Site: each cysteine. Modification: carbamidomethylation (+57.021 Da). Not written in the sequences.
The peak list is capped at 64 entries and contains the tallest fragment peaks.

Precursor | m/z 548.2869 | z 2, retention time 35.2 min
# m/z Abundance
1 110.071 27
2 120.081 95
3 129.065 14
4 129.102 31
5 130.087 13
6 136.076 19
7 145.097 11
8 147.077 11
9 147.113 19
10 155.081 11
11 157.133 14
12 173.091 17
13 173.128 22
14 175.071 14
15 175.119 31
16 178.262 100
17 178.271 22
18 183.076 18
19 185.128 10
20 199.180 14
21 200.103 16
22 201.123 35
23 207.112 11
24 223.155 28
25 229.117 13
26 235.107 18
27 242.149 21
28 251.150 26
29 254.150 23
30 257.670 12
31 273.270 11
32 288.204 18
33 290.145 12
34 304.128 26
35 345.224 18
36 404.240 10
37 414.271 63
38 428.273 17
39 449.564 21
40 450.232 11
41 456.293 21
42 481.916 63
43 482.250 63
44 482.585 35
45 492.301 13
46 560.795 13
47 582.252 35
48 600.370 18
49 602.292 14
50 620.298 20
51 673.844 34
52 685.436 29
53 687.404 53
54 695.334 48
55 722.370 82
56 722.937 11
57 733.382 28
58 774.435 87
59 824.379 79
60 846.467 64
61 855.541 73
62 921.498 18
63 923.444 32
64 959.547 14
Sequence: SSFSSSVPAVK (confident)
PTMs: none
Elemental formula: C48H78N12O17
Monoisotopic mass: 1094.5608 Da
Explained intensity: 24%
Cleavages seen: 6 of 10
Neutral mass: 1094.559 Da
Specificity: one end was not made by the enzyme
Order not shown by the fragments: S6-V7, P8-V10
Assigned peaks: 120.081 -> imm F, 774.435 -> y8, 414.271 -> y4, 687.404 -> y7, 129.102 -> y1-18, 304.128 -> b3-18, 147.113 -> y1, 921.498 -> y9, 600.370 -> y6, 175.071 -> b2, 130.087 -> y1-17, 147.077 -> a2

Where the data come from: Experimental condition: organism: Papio (baboon). Digested with trypsin. Tandem mass spectra were obtained on Orbitrap Fusion Lumos by means of HCD fragmentation.